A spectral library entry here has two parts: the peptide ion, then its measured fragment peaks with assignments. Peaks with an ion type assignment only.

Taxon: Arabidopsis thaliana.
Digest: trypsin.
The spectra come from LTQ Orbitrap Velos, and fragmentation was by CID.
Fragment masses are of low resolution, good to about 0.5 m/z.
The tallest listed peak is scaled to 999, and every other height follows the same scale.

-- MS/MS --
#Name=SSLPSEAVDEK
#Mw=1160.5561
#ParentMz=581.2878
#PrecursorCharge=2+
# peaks
258.2 / 32 (y2-H2O);
270.1 / 150 (b3-H2O);
276.1 / 54 (y2);
288.1 / 30 (b3);
391.3 / 35 (y3);
437.8 / 496 (y8++);
490.2 / 54 (y4);
494.3 / 358 (y9++);
753.4 / 67 (b8-H2O);
777.4 / 65 (y7);
856.4 / 33 (y8-H2O);
874.4 / 999 (y8);
875.4 / 176 (y8 isotope);
886.5 / 27 (b9)
Match confidence: firm, 99%

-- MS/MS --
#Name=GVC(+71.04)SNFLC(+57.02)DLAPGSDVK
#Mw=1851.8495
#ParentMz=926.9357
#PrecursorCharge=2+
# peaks
584.4 / 68 (y6-H2O);
602.4 / 999 (y6);
662.3 / 40 (b6-NH3);
673.4 / 241 (y7);
786.5 / 95 (y8);
848.9 / 52 (y15++);
1050.5 / 42 (b9-NH3);
1061.4 / 216 (y10);
1067.4 / 63 (b9);
1163.6 / 47 (b10-NH3);
1174.6 / 173 (y11);
1180.5 / 137 (b10);
1223.6 / 50 (a11);
1233.6 / 160 (b11-H2O);
1251.6 / 447 (b11);
1321.8 / 50 (y12);
1522.9 / 61 (y14)
Match confidence: good, 85%

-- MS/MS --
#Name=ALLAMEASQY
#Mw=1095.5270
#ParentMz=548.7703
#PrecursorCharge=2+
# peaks
182.1 / 234 (y1);
298.3 / 156 (b3);
369.3 / 277 (b4);
380.2 / 240 (y3-NH3);
397.3 / 427 (y3);
468.2 / 739 (y4);
597.2 / 999 (y5);
611.3 / 175 (b6-H2O);
629.3 / 981 (b6);
700.3 / 629 (b7);
728.3 / 429 (y6);
787.4 / 185 (b8);
799.3 / 224 (y7);
897.5 / 156 (b9-H2O);
915.5 / 765 (b9)
Match confidence: firm, 99%